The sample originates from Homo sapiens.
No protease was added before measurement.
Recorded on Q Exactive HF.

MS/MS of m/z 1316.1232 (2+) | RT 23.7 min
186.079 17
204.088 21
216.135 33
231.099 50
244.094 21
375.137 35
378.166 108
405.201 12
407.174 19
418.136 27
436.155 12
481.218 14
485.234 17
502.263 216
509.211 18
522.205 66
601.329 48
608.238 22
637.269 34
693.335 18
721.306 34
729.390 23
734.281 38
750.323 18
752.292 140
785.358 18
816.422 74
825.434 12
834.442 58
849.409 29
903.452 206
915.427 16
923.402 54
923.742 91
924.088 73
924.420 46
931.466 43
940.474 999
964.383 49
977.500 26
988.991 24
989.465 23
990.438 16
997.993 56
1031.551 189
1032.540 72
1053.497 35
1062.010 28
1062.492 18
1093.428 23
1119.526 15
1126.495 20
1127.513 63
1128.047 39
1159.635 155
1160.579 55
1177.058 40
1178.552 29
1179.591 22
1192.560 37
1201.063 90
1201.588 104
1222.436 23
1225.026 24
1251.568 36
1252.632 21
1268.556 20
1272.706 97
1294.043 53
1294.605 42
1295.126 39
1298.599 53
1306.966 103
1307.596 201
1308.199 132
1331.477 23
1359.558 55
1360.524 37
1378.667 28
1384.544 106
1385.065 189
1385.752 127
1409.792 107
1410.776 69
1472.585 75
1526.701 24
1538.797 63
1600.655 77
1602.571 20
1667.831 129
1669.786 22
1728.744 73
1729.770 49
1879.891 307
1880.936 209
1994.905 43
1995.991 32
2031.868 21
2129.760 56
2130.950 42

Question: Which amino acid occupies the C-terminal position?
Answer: It is glutamate (E).

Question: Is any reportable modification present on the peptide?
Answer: No, none to report.

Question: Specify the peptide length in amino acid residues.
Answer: The peptide has 22 residues.

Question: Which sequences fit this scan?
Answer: {"TEFMQDPDEEHLKKSSQVPRTE": "99%"}

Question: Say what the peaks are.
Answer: 940.474 [y16++], 502.263 [y4+], 903.452 [y8+], 1307.596 [parent-NH3++], 1031.551 [y9+], 1159.635 [y10+], 752.292 [b6+], 378.166 [b3+], 1409.792 [y12+], 1272.706 [y11+], 1201.063 [y20++], 1472.585 [b12+], 816.422 [y7+], 522.205 [internal FMQD], 834.442 [y14++], 997.993 [y17++], 231.099 [b2+], 964.383 [b8+], 601.329 [y5+], 931.466 [y16-H2O++], 734.281 [b6-H2O+], 1192.560 [y20-NH3++], 1053.497 [y18-NH3++], 637.269 [b5+], 216.135 [internal KS], 1062.010 [y18++], 988.991 [y17-H2O++], 1222.436 [b10+], 729.390 [y6+], 989.465 [y17-NH3++], 1093.428 [b9+], 244.094 [internal QD], 407.174 [internal FMQ], 509.211 [b4+], 485.234 [y4-NH3+], 825.434 [y14-H2O++]

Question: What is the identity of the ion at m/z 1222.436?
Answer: m/z 1222.436, ion b10+, the first 10 residues (TEFMQDPDEE), charge 1+.

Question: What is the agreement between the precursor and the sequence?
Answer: The calculated m/z equals 1316.1214; accordingly, the error equals +1.4 ppm.